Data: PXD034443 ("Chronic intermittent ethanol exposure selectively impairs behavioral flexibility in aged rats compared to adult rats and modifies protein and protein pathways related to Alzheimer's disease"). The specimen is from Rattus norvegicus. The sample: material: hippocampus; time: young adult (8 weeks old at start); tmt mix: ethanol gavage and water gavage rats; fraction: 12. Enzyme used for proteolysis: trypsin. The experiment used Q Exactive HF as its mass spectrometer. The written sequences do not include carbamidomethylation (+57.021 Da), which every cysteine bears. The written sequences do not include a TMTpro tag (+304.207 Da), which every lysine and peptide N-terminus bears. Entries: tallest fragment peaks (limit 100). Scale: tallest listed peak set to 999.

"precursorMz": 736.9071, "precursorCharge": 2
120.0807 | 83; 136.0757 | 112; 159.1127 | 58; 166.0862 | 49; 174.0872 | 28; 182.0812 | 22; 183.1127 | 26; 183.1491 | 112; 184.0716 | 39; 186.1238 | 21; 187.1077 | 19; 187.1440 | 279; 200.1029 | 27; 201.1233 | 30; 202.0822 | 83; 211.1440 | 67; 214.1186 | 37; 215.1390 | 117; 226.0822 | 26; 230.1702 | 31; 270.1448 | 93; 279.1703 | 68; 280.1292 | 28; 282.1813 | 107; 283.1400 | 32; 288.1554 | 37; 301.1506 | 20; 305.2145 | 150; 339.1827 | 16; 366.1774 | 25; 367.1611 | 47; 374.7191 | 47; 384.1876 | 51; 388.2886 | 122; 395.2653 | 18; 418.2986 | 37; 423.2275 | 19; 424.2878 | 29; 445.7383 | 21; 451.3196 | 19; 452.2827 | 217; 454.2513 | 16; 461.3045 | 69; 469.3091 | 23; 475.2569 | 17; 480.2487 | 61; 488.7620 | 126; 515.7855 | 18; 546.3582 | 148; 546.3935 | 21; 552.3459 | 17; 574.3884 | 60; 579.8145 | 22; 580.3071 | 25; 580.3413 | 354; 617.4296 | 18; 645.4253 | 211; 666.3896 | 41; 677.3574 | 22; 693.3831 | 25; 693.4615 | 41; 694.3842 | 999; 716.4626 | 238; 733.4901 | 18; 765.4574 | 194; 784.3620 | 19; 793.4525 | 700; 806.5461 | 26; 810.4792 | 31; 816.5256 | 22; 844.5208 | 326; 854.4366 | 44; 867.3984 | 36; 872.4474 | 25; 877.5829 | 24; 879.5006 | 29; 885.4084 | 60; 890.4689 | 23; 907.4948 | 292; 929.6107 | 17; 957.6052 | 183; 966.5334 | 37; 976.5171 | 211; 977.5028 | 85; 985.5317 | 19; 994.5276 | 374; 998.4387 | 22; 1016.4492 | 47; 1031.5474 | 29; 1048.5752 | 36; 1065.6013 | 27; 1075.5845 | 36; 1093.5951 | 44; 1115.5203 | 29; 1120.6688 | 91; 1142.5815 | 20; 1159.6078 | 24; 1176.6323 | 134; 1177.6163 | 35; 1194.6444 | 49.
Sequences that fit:
1) FQNVNSVTLF (confident)
Modifications: only the fixed ones; Chemical formula: C62[13C]7H106N14[15N]2O19; Precursor mass error: +0.1 ppm; Explained intensity: 62%; Bonds covered: 9 of 9; Protein match: Thioredoxin-like protein 1 (Txnl1, Q920J4); Residues: 238-247; Precursor neutral mass: 1471.800 Da; Cleavage: one end was not made by the enzyme; Order taken from the database: none
Identified fragments:
* 120.0807 = imm. F
* 159.1127 = internal-SV-CO
* 166.0862 = y1
* 174.0872 = internal-NS-CO
* 183.1127 = internal-VT-H2O
* 184.0716 = internal-NS-H2O
* 186.1238 = internal-NV-CO
* 187.1077 = internal-SV
* 187.1440 = internal-TL-CO
* 201.1233 = internal-VT
* 202.0822 = internal-NS
* 214.1186 = internal-NV
* 215.1390 = internal-TL
* 270.1448 = internal-SVT-H2O
* 279.1703 = y2
* 283.1400 = internal-VNS-H2O
* 288.1554 = internal-SVT
* 301.1506 = internal-VNS
* 305.2145 = cleaved tag
* 424.2878 = a1
* 452.2827 = b1
* 552.3459 = a2
* 580.3413 = b2
* 666.3896 = a3
* 677.3574 = b3-NH3
* 694.3842 = b3
* 765.4574 = a4
* 793.4525 = b4
* 879.5006 = a5
* 890.4689 = b5-NH3
* 907.4948 = b5
* 966.5334 = a6
* 976.5171 = b6-H2O
* 977.5028 = b6-NH3
* 994.5276 = b6
* 1065.6013 = a7
* 1075.5845 = b7-H2O
* 1093.5951 = b7
* 1176.6323 = b8-H2O
* 1177.6163 = b8-NH3
* 1194.6444 = b8